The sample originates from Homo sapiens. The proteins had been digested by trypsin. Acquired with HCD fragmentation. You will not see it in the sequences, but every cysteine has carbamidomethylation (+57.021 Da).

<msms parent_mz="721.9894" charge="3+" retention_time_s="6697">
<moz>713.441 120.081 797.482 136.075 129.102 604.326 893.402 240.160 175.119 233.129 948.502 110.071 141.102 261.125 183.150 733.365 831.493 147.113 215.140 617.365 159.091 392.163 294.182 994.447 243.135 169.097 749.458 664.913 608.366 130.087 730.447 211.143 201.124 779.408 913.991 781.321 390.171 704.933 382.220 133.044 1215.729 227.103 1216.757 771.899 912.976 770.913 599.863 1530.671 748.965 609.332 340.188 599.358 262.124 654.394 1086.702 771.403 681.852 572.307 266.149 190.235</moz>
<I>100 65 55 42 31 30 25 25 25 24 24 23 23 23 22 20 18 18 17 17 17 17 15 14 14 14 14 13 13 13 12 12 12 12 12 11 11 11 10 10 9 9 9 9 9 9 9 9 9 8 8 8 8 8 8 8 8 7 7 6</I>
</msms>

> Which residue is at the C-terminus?
Arginine, i.e. R.

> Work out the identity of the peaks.
120.08 is imm F, 136.08 is imm Y, 604.33 is y5, 893.40 is y7, 175.12 is y1, 733.37 is y6, 215.14 is a2, 392.16 is internal PYM, 994.45 is y8, 243.14 is b2, 781.32 is internal PYMPYE, 133.04 is imm C(cam), 1530.67 is y12, 340.19 is b3

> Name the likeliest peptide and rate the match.
IEPYMPYEFTCEGMLQR 99%

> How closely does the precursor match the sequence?
Taking 721.9898 as the calculated m/z, the error equals -0.5 ppm.

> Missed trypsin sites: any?
None present.

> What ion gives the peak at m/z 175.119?
The ion y1 accounts for m/z 175.119: the last residue (R), charge 1+.

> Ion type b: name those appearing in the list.
b2 and b3.